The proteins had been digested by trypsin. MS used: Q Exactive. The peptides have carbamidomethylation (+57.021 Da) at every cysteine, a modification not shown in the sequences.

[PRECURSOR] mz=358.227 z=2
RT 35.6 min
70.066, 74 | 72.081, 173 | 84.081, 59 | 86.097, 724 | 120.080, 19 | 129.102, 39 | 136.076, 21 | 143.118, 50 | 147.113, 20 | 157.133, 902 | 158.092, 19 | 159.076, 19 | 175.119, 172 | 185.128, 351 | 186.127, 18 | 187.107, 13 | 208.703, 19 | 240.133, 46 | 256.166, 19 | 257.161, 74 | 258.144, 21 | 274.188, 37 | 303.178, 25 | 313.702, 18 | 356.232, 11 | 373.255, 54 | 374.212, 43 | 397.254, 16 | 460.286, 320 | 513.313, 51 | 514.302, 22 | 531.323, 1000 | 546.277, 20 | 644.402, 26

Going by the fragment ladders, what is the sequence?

Precursor neutral mass is 714.439 Da (m/z 358.227, charge state 2+).

From the C-terminus, the y series, with water plus one proton (19.018) as its origin:
y1 175.119: +156.101 = R
y2 274.188: +99.069 = V
y3 373.255: +99.067 = V
y4 460.286: +87.031 = S
y5 531.323: +71.037 = A
y6 644.402: +113.079 = L/I
Taking the last y ion from MH+ leaves 71.04 = A

Take a proton (1.007) as the start and read the b series from the N-terminus:
b2 185.128: +184.121 = possibly A + L/I (order not shown)
b3 256.166: +71.038 = A

Spectrum assigned to ALASVVR (calc. 714.439 Da). The ladders do not distinguish L from I.

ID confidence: high
Annotated peaks: V immonium = 72.081, L/I immonium = 86.097, a2 = 157.133, y1-NH3 = 158.092, internal AS = 159.076, y1 = 175.119, b2 = 185.128, internal SV = 187.107, internal ASV-H2O = 240.133, b3 = 256.166, y2-NH3 = 257.161, internal ASV = 258.144, y2 = 274.188, y6-H2O++ = 313.702, y3-NH3 = 356.232, y3 = 373.255, y4 = 460.286, y5-H2O = 513.313, y5-NH3 = 514.302, y5 = 531.323, y6 = 644.402